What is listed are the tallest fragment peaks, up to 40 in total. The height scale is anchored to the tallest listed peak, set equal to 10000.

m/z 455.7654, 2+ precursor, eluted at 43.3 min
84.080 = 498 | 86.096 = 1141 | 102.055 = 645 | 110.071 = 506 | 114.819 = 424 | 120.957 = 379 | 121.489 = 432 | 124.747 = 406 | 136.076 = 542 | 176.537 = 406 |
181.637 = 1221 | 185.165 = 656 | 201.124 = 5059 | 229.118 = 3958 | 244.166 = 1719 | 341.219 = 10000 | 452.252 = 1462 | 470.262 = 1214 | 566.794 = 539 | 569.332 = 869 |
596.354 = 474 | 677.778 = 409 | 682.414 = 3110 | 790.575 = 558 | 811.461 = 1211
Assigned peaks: K-NH3 immonium = 84.080, L/I immonium = 86.096, E immonium = 102.055, a2 = 201.124, b2 = 229.118, y2 = 244.166, y3 = 341.219, y4-H2O = 452.252, y4 = 470.262, y5 = 569.332, y6 = 682.414, y7 = 811.461
Sequence: VELVEPPK, probability 99%
Theoretical neutral mass: 909.5171 Da
Backbone bonds with an ion: 6 of 7
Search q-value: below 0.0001

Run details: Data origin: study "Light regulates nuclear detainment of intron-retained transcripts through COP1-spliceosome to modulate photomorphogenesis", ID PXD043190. Biological source: Arabidopsis thaliana. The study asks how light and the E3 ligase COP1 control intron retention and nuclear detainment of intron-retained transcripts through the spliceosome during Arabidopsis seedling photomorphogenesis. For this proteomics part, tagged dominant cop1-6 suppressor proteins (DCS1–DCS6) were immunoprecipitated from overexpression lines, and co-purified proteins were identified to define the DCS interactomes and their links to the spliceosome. Recorded for this sample: genotype: DCS1 overexpression (YFP tag); treatment: immunoprecipitation bait DCS1 (YFP tag). The protease here was trypsin. Instrument and fragmentation method: Orbitrap Fusion, HCD.